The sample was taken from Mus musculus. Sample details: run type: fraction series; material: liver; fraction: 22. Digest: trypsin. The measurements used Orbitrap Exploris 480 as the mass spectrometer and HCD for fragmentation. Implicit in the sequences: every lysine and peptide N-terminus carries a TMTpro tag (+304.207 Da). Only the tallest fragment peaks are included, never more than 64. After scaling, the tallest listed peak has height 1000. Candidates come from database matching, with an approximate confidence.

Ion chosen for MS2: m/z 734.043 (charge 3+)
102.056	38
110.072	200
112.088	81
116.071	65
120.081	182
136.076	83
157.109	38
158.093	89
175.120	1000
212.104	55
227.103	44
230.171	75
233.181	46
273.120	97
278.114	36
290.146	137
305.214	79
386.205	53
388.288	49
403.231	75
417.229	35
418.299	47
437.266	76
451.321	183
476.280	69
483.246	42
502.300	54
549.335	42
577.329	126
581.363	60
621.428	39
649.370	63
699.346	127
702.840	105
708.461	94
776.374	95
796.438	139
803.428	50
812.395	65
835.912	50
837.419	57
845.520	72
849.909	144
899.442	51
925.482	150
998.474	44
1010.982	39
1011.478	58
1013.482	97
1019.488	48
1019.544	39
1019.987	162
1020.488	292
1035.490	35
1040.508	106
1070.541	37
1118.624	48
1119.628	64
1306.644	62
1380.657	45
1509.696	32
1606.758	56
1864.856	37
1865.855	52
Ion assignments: 102.056 -> Imm-E, 112.088 -> Imm-R-NH3, 120.081 -> Imm-F, 157.109 -> y1-H2O, 158.093 -> y1-NH3, 175.120 -> y1, 227.103 -> int. PE, 273.120 -> y2-NH3, 290.146 -> y2, 305.214 -> cleaved tag, 386.205 -> y3-NH3, 403.231 -> y3, 476.280 -> b2, 502.300 -> y4, 549.335 -> a3, 577.329 -> b3, 649.370 -> y5, 699.346 -> y11²⁺, 702.840 -> b10²⁺, 776.374 -> b11²⁺, 796.438 -> y6, 803.428 -> b5, 812.395 -> y13²⁺, 849.909 -> b12²⁺, 899.442 -> b13²⁺, 925.482 -> y7, 1040.508 -> y8, 1380.657 -> y11-NH3, 1509.696 -> y12-NH3, 1606.758 -> y13-NH3
Match: GNTPESNRDEFFVIDR
Match probability: 99%
Modifications: only the fixed ones | Elemental formula: C89[13C]7H147N25[15N]2O32 | Calculated monoisotopic mass: 2199.0881 Da | Matched intensity: 58% | Backbone bonds with an ion: 11 of 15 | Organism: Mus musculus | Observed mass: 2199.107 Da